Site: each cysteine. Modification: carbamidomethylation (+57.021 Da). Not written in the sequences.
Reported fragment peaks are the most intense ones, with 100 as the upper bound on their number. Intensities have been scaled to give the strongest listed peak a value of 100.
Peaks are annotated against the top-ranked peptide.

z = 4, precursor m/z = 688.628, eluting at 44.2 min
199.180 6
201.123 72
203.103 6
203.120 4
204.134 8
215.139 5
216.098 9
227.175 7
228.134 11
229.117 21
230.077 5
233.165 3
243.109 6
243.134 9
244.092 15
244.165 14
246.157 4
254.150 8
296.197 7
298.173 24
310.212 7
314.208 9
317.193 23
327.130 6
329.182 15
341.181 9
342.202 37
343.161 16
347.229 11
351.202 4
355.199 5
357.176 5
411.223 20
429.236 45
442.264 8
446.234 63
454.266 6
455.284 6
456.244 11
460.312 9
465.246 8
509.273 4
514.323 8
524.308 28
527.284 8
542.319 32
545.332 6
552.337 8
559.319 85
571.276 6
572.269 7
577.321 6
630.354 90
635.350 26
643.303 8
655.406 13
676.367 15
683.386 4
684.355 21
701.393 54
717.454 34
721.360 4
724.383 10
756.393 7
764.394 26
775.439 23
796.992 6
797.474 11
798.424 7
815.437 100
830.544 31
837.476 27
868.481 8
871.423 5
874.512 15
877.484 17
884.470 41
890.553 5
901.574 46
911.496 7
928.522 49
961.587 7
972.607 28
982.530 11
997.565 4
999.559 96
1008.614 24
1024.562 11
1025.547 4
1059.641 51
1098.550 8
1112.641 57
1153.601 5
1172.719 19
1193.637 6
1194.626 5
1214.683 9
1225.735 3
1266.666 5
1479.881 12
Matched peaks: 246.16 = y2, 317.19 = y3, 446.23 = y4, 559.32 = y5, 630.35 = y6, 701.39 = y7, 351.20 = y7 2+, 815.44 = y8, 928.52 = y9, 999.56 = y10, 1112.64 = y11, 1225.74 = y12, 201.12 = b2, 314.21 = b3, 429.24 = b4, 542.32 = b5, 655.41 = b6, 884.47 = b8, 997.57 = b9, 683.39 = y7-H2O, 911.50 = y9-NH3, 456.24 = y9-NH3 2+, 982.53 = y10-NH3, 296.20 = b3-H2O, 411.22 = b4-H2O, 524.31 = b5-H2O, 514.32 = a5, 199.18 = internal IL-CO, 215.14 = internal IE-CO, 216.10 = internal TN, 227.18 = internal IL, 228.13 = internal IN, 229.12 = internal LD, 230.08 = internal ND, 243.13 = internal IE, 244.09 = internal DQ, 329.18 = internal TNL, 342.20 = internal ILD, 343.16 = internal IND, 442.26 = internal TNLL, 455.28 = internal ILDI
Peptide candidates:
- SILDIINDIADQTNLLALNAAIEAAR 99%
Formula: C119H203N33O41
Explained intensity: 61%
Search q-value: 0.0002
Neutral mass: 2750.483 Da

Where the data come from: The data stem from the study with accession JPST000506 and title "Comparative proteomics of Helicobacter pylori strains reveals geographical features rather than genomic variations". Sample details: organism: Helicobacter pylori. Proteins were cut into peptides with trypsin.